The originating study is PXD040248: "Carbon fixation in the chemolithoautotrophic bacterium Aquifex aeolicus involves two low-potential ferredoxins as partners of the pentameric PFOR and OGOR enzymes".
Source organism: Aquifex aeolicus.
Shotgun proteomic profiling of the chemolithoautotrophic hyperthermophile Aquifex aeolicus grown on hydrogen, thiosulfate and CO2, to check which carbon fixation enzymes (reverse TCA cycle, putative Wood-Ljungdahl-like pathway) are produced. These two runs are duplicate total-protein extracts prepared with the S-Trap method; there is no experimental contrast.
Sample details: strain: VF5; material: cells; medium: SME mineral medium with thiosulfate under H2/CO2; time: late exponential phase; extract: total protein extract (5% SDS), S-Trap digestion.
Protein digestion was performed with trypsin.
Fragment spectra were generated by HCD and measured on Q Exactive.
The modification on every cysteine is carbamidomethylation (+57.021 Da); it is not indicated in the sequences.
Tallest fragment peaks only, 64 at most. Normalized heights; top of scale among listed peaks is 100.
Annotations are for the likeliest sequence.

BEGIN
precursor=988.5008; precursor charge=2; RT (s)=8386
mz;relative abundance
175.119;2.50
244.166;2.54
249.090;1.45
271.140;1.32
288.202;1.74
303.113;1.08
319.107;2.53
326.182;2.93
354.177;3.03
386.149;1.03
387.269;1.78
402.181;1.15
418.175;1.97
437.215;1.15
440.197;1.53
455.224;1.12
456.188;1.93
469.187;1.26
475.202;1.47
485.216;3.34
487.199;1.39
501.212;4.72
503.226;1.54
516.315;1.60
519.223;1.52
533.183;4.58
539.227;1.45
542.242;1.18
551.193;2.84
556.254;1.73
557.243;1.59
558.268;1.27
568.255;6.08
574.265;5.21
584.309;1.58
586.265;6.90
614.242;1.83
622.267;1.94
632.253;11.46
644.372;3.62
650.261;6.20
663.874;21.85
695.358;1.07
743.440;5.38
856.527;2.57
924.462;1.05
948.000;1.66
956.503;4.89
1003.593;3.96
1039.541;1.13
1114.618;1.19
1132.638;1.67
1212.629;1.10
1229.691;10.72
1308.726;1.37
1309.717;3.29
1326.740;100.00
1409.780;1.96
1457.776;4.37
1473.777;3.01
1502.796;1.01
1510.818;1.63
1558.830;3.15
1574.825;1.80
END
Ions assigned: y(1) at 175.119, int. M[Oxidation]T at 249.090, b(4) at 271.140, y(2) at 288.202, int. GGGM[Oxidation] at 319.107, b(5)-CH4SO at 354.177, y(3) at 387.269, b(5) at 418.175, b(6)-CH4SO at 455.224, b(6)-H2O at 501.212, y(4) at 516.315, b(6) at 519.223, int. PPEFI at 584.309, b(7)-CH4SO at 586.265, a(7) at 622.267, b(7)-H2O at 632.253, y(5) at 644.372, b(7) at 650.261, y(11)^2 at 663.874, y(6) at 743.440, y(7) at 856.527, p-CH4SO^2 at 956.503, y(8) at 1003.593, y(9)-H2O at 1114.618, y(9) at 1132.638, y(10) at 1229.691, y(11)-H2O at 1308.726, y(11)-NH3 at 1309.717, y(11) at 1326.740, y(12) at 1457.776, y(13) at 1558.830
Match: VGGGM[Oxidation]TMPPEFIVQEVLR, probability 0.90; alternatively VGGGMTM[Oxidation]PPEFIVQEVLR, probability 0.05
Mods: oxidation on M5
Elemental formula: C87H142N22O26S2
Intensity explained: 77%
Bond coverage: 14 of 17
Source protein: Ferredoxin oxidoreductase alpha subunit (forA1, O67254)
Observed mass: 1974.987 Da